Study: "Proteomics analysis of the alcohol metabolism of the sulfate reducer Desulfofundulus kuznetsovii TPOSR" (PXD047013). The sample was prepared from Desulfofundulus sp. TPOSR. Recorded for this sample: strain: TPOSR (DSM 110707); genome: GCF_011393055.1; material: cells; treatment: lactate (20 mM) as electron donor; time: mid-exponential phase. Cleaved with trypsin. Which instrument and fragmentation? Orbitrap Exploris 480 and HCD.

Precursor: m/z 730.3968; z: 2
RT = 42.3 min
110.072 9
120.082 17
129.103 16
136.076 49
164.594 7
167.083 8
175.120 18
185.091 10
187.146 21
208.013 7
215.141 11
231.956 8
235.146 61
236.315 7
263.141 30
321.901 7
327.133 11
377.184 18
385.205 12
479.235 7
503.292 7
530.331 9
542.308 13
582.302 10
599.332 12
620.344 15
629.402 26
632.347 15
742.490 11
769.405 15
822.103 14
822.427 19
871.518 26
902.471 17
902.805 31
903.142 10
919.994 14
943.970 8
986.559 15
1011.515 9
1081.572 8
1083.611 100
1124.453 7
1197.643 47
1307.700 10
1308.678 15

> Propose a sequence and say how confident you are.
YVNPDEIVELIR
Confidence in the match: confident, 99%
Not ruled out: none in contention

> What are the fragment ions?
175.12: y1
530.33: y4
629.40: y5
742.49: y6
986.56: y8
1083.61: y9
542.31: y9²⁺
1197.64: y10
599.33: y10²⁺
263.14: b2
377.18: b3
235.15: a2
327.13: internal NPD
136.08: immonium Y

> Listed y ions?
y1, y4, y5, y6, y8, y9 and y10.

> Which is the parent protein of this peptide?
HTH cro/C1-type domain-containing protein (SAMN02745219_02726, A0A1M6JXE9, Desulfofundulus thermosubterraneus), residues 164 to 175.

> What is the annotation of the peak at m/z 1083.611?
It is y9 at m/z 1083.611: the last 9 residues (PDEIVELIR), charge 1+.

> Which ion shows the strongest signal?
The ion y9 gives the peak at m/z 1083.611; it corresponds to the last 9 residues (PDEIVELIR), charge 1+.